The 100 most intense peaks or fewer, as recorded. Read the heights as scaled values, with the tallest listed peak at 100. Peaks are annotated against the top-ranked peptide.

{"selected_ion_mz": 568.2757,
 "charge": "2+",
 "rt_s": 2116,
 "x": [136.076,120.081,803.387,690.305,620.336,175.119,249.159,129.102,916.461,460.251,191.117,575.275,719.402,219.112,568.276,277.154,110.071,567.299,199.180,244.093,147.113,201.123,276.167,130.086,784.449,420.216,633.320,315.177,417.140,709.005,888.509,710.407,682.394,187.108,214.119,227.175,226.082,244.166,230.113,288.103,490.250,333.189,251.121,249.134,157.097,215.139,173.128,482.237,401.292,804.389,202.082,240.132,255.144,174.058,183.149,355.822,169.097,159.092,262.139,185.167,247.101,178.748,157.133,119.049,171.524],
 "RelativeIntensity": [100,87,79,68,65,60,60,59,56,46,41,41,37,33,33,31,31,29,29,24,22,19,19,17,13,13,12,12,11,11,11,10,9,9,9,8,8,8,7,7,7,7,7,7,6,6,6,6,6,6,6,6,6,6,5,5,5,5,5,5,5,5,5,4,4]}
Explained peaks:
ion	m/z
y1 +R	175.119
y3 +SA	333.189
y4 +S	420.216
y6 +SI	620.336
y7 +V	719.402
b1 +[Acetyl]-M	174.058
b2 +N	288.103
b3 +E	417.140
y3-H2O	315.177
precursor²⁺	568.276
Assignment: [Acetyl]-MNEVSISSAR
Match confidence: 0.99
Molecular formula: C45H78N14O18S
Calculated mass: 1134.5339 Da
Precursor mass error: +2.6 ppm
Bond coverage: 7 of 9
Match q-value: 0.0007
Source protein: Protein enabled isoform X2 (LOC727235, A0A7M7IIN3)
Taxon: Apis mellifera
Apparently also in the isolation window: AFIIDDGVER (2+, m/z 567.79): b2 219.112, y4 460.251, y5 575.275, y6 690.305, y7 803.387

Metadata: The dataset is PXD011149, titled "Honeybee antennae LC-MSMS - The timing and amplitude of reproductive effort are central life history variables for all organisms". Species: Apis mellifera. Enzyme: trypsin. Instrument = Q Exactive.